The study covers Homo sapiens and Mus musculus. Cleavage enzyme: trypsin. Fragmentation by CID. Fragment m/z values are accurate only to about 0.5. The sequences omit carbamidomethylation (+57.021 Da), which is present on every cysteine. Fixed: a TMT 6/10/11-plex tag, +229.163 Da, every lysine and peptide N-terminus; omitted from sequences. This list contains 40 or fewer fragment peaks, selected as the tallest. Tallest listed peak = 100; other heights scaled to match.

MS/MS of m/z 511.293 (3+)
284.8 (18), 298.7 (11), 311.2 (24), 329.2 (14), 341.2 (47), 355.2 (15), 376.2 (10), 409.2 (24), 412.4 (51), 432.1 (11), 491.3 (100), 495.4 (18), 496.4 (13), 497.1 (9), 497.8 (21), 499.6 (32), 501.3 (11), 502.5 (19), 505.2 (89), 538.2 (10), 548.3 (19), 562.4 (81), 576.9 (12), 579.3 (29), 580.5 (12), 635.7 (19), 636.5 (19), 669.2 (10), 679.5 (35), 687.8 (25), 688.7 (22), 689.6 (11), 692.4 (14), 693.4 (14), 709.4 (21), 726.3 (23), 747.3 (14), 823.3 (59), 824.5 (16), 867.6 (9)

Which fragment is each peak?
505.2 -> p-H2O^3, 562.4 -> b8^2, 823.3 -> y7, 412.4 -> y7^2, 679.5 -> b10^2, 579.3 -> b3-NH3, 409.2 -> y3, 726.3 -> y6, 709.4 -> b4, 497.8 -> b7^2, 635.7 -> b9^2, 824.5 -> y7 M+1, 692.4 -> b4-NH3, 580.5 -> b3-NH3 M+1, 432.1 -> b6^2, 298.7 -> b3^2, 538.2 -> y4, 669.2 -> y5

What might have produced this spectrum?
RPIIPGMEFSR, firm, 99%

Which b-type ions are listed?
b3, b4, b6, b7, b8, b9 and b10.

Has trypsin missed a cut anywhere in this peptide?
None.

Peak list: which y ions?
y3, y4, y5, y6 and y7.